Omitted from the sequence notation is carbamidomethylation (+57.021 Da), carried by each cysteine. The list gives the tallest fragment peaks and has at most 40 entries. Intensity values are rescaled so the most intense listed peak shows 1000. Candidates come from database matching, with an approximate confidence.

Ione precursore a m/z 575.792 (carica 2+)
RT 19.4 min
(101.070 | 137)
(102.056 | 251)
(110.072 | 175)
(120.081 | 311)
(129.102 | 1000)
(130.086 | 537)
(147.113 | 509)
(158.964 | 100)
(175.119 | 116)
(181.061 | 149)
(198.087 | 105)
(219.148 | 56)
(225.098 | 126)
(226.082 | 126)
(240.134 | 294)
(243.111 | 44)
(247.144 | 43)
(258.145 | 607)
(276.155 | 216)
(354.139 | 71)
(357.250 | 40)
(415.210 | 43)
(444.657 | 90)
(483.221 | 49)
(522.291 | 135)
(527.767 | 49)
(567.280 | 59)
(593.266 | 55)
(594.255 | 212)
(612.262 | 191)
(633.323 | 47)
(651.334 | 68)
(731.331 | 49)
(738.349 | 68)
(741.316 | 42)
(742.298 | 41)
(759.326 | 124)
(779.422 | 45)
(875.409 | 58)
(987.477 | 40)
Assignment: QNEKEFVEK
ID confidence: high, 99%
Modified residues: none | Molecular formula: C50H79N13O18 | Calculated mass: 1149.5666 Da | Share of listed intensity explained: 73% | Bond coverage: 6 of 8 | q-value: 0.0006
Marked peaks: 129.10 y1-H2O; 258.15 y2-H2O; 130.09 y1-NH3; 147.11 y1; 120.08 immonium F; 102.06 immonium E; 276.16 y2; 612.26 b5-NH3; 101.07 a1; 522.29 y4; 226.08 b2-NH3; 225.10 b2-H2O; 759.33 b6-NH3; 354.14 b3-H2O; 651.33 y5; 567.28 prec-NH3++; 219.15 int. FV-CO; 483.22 b4-NH3; 633.32 y5-H2O; 779.42 y6; 243.11 b2; 247.14 int. FV

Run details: Experimental condition: material: cell pellet. Proteins were proteolysed with trypsin. The instrument was Q Exactive.